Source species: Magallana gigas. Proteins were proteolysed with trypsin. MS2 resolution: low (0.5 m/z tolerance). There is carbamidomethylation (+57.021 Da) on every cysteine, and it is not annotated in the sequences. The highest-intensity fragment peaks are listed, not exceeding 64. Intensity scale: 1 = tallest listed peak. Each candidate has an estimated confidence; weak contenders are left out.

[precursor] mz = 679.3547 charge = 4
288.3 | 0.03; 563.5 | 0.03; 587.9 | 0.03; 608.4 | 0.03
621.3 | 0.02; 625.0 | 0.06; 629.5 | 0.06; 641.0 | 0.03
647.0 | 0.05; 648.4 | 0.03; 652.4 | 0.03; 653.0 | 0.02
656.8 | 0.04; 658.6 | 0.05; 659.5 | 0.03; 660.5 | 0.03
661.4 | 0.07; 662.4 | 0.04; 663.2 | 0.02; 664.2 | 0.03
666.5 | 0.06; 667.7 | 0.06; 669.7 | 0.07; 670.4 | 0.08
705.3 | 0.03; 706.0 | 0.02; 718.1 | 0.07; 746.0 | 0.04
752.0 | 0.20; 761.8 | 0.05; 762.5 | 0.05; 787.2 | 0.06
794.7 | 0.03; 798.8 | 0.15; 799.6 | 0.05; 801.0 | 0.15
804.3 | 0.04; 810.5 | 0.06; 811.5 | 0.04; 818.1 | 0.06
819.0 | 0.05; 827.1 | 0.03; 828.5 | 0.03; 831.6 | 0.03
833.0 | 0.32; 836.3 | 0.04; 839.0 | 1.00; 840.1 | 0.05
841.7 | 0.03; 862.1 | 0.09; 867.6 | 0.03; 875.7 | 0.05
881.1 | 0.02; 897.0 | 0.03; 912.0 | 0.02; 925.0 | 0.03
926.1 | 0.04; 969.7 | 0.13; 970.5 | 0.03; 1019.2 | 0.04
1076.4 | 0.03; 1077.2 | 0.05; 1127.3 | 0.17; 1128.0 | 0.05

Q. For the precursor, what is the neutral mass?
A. Result 2713.390 Da; calc: (m/z − 1.00728) × 4.

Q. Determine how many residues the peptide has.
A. The peptide has 24 residues.

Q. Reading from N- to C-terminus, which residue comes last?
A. Arginine, symbol R.

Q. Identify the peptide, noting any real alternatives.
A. TVNFTDVSQSLLEIDGVKEVHDLR (99%)

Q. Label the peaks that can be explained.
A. 288.3: y(2) | 862.1: y(15)^2+ | 926.1: y(16)^2+ | 969.7: y(17)^2+ | 1019.2: y(18)^2+ | 1127.3: y(20)^2+ | 752.0: y(20)^3+ | 801.0: y(21)^3+ | 839.0: y(22)^3+ | 621.3: y(5)-H2O | 833.0: y(22)-H2O^3+

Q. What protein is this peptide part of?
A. Zinc transporter 8 (CGI_10020521, K1RLA9), residues 256 to 279.

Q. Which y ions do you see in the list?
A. y2, y15, y16, y17, y18, y20, y21 and y22.

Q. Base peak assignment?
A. The m/z 839.0 peak is y(22)^3+, meaning the last 22 residues (NFTDVSQSLLEIDGVKEVHDLR), charge 3+.

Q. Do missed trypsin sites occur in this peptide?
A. Missed cleavage count: 1; located after K18.